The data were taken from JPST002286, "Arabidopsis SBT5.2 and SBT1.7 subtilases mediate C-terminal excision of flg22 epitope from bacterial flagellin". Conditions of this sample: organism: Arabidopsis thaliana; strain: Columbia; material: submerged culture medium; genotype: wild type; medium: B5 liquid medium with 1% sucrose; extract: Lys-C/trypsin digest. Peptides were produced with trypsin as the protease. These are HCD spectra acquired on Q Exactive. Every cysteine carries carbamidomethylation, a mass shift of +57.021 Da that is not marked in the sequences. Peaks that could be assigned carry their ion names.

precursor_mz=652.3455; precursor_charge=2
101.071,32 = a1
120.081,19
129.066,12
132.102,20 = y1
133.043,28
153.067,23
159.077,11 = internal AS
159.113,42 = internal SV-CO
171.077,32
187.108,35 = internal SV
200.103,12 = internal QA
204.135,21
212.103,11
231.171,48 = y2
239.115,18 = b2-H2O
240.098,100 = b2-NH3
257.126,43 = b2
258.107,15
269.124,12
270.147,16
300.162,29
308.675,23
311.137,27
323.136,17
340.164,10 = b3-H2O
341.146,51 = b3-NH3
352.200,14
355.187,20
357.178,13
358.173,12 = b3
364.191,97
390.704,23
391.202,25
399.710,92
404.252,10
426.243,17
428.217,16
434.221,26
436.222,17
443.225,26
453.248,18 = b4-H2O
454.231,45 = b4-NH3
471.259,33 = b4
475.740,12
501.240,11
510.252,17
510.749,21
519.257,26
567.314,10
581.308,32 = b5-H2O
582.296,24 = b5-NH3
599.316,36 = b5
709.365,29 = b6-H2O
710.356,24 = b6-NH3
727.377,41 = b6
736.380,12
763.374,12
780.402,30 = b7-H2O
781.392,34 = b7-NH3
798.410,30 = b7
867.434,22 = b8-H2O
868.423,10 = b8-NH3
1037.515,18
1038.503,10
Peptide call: QQTLQQASTSVL
Estimated confidence: almost certain
Modified residues: none | Precursor error: -1.1 ppm | Explained intensity: 50% | Backbone bonds with an ion: 8 of 11 | Source protein: Flagellin (fliC, Q884Y7) | Residues: 256-267 | Measured neutral mass: 1302.676 Da